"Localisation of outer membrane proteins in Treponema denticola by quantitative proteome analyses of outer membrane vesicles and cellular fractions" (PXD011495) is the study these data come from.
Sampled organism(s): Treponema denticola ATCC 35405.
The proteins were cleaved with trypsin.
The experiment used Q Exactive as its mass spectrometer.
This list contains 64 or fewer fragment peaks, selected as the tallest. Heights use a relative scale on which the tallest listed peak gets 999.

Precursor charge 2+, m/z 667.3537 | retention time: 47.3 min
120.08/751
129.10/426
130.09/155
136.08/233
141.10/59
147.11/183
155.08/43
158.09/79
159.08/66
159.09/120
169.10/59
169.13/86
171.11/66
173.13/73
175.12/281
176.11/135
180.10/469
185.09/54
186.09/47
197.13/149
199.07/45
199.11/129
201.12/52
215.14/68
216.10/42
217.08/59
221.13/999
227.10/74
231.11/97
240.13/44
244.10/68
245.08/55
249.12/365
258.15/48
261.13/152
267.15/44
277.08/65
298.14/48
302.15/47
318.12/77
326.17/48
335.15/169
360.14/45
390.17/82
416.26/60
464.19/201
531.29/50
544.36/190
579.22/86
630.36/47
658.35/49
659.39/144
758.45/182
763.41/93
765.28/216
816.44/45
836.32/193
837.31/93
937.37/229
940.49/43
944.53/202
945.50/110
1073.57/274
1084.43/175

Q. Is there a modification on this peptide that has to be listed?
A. Yes. Present: oxidation on M2.

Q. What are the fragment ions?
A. 147.11 y_1 +K, 544.36 y_4 +QIR, 659.39 y_5 +D, 758.45 y_6 +V, 944.53 y_7 +W, 1073.57 y_8 +E, 261.13 b_2 +IM[Oxidation], 390.17 b_3 +E, 129.10 y_1-H2O, 130.09 y_1-NH3, 197.13 b_2-CH4SO, 326.17 b_3-CH4SO, 658.35 parent-H2O²⁺, 159.09 immonium W

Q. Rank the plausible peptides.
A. IM[Oxidation]EWVDQIRK 99%
Probable second peptide in the scan: TFFTAGEDEC[Carbamidomethyl]R, 2+, precursor 666.78. Ions: 175.12 y_1, 249.12 b_2, 335.15 y_2, 464.19 y_3, 579.22 y_4, 765.28 y_6, 836.32 y_7, 937.37 y_8, 1084.43 y_9